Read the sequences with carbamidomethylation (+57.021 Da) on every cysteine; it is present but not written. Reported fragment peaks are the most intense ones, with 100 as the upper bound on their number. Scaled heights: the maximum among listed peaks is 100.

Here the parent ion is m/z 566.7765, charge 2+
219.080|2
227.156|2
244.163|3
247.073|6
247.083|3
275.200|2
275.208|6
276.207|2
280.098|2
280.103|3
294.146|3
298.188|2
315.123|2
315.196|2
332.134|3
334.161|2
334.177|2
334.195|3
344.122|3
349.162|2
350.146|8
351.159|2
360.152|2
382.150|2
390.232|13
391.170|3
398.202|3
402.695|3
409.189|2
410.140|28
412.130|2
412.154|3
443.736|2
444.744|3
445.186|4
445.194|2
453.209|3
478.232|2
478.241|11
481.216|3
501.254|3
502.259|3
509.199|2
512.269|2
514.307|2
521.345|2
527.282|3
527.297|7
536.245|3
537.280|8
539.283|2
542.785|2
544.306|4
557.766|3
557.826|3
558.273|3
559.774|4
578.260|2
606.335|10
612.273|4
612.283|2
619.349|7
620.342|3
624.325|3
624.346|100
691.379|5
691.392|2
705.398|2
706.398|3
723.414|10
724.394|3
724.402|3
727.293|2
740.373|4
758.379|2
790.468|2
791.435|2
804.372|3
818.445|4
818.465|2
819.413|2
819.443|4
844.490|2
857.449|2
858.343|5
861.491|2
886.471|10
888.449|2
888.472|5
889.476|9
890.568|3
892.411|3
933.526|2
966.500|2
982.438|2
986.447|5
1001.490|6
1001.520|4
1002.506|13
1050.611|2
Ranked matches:
- MDYVPHDKK (0.99)
PTMs: none; Elemental formula: C50H77N13O15S; Theoretical neutral mass: 1131.5383 Da; Bond coverage: 8 of 8; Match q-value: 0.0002
Explained peaks: 275.21: y2, 390.23: y3, 527.30: y4, 624.35: y5, 723.41: y6, 886.47: y7, 443.74: y7++, 1001.52: y8, 501.25: y8++, 247.07: b2, 410.14: b3, 509.20: b4, 858.34: b7, 986.45: b8, 606.34: y5-H2O, 705.40: y6-H2O, 706.40: y6-NH3, 219.08: a2, 382.15: a3, 557.77: precursor-H2O++, 558.27: precursor-NH3++, 350.15: internal PHD, 478.24: internal PHDK

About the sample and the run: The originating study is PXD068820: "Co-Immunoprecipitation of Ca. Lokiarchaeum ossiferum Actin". Sample source (organism): Candidatus Lokiarchaeum ossiferum. Conditions of this sample: material: formaldehyde-crosslinked cell lysate; treatment: IgG beads (control); extract: immunoprecipitation, on-bead digest. The peptides result from digestion with trypsin. MS used: timsTOF HT.